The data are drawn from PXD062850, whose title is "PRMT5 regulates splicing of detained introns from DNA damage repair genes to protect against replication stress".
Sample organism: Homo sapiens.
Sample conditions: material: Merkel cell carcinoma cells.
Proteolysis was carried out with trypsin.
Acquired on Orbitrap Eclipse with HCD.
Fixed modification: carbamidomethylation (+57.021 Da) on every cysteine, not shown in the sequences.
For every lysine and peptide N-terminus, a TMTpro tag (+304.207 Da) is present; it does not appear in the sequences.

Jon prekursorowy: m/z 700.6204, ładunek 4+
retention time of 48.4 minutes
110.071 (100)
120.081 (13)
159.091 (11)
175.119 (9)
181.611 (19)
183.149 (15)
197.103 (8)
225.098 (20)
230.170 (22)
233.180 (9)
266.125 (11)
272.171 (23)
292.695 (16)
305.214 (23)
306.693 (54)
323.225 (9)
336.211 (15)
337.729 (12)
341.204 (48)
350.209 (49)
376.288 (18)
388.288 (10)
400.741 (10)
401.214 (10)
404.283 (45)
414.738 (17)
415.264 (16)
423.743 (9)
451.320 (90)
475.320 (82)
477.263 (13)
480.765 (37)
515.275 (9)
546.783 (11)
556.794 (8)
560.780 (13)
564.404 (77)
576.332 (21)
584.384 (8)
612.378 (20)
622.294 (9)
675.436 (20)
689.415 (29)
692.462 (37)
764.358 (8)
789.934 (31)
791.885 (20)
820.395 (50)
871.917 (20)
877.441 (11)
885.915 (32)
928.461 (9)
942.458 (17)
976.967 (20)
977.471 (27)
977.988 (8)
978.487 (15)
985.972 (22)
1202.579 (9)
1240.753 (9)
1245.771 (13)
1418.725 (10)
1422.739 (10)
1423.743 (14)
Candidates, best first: {"VAHSFNCTPIEGMLSHQLK + a sodium ion in place of a proton (+21.982 Da) (site open)": 0.90}
Protein: Proliferation-associated protein 2G4 (PA2G4, Q9UQ80)
Residues: 173-191
Peak identities: 451.320: y1; 564.404: y2; 692.462: y3; 415.264: y4^2; 789.934: y11^2; 404.283: b1; 475.320: b2; 612.378: b3; 306.693: b3^2; 350.209: b4^2; 423.743: b5^2; 480.765: b6^2; 560.780: b7^2; 791.885: b11^2; 820.395: b12^2; 885.915: b13^2; 942.458: b14^2; 985.972: b15^2; 675.436: y3-NH3; 341.204: b4-H2O^2; 414.738: b5-H2O^2; 976.967: b15-H2O^2; 376.288: a1; 584.384: a3; 197.103: internal HS-CO; 225.098: internal HS; 266.125: internal HQ; 110.071: immonium H; 120.081: immonium F; 305.214: whole tag; 977.471: b15-H2O^2 M+1